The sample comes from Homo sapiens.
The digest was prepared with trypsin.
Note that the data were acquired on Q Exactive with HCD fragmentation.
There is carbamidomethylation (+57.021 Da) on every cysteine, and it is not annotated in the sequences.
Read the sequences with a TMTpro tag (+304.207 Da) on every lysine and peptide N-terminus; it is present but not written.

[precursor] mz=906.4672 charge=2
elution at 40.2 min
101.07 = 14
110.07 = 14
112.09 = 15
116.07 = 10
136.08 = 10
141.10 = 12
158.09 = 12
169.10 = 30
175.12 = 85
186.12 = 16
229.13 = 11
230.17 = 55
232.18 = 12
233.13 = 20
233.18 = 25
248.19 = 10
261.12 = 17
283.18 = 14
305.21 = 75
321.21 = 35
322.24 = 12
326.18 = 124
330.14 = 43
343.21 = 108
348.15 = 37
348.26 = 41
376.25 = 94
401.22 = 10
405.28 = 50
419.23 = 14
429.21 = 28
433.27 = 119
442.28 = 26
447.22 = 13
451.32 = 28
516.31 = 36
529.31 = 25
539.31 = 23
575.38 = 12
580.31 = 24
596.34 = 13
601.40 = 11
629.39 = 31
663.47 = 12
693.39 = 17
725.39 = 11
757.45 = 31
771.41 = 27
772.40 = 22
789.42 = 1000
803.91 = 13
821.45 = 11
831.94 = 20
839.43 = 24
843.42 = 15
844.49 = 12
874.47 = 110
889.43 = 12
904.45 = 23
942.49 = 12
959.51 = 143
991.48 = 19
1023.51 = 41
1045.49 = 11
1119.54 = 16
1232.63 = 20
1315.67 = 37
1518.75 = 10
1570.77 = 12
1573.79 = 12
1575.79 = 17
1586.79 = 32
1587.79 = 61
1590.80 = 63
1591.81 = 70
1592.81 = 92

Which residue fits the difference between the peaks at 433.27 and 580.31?
Measured gap 147.04 versus residue mass 147.04: a match to methionine (M) with oxidation.

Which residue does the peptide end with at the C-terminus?
Arginine, symbol R.

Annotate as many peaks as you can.
  175.12 y1
  343.21 y3
  442.28 y4
  529.31 y5
  789.42 y7
  904.45 y8
  991.48 y9
  1119.54 y10
  1232.63 y11
  433.27 b1
  580.31 b2
  693.39 b3
  821.45 b4
  1023.51 b6
  158.09 y1-NH3
  229.13 y2-NH3
  326.18 y3-NH3
  771.41 y7-H2O
  772.40 y7-NH3
  1315.67 y12-CH4SO
  516.31 b2-CH4SO
  629.39 b3-CH4SO
  757.45 b4-CH4SO
  844.49 b5-CH4SO
  959.51 b6-CH4SO
  405.28 a1
  874.47 p-CH4SO 2+
  141.10 PA-CO internal
  169.10 PA internal
  233.13 PY-CO internal
  261.12 PY internal
  330.14 PYS-H2O internal
  348.15 PYS internal
  447.22 PYSV internal
  101.07 immonium Q
  112.09 immonium R-NH3
  136.08 immonium Y
  305.21 cleaved tag

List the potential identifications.
QM(+15.99)LQSDPYSVPAR - 0.99

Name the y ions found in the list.
y1, y3, y4, y5, y7, y8, y9, y10 and y11.

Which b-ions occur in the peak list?
b1, b2, b3, b4 and b6.

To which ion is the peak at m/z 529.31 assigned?
m/z 529.31 is y5: the last 5 residues (SVPAR), charge 1+.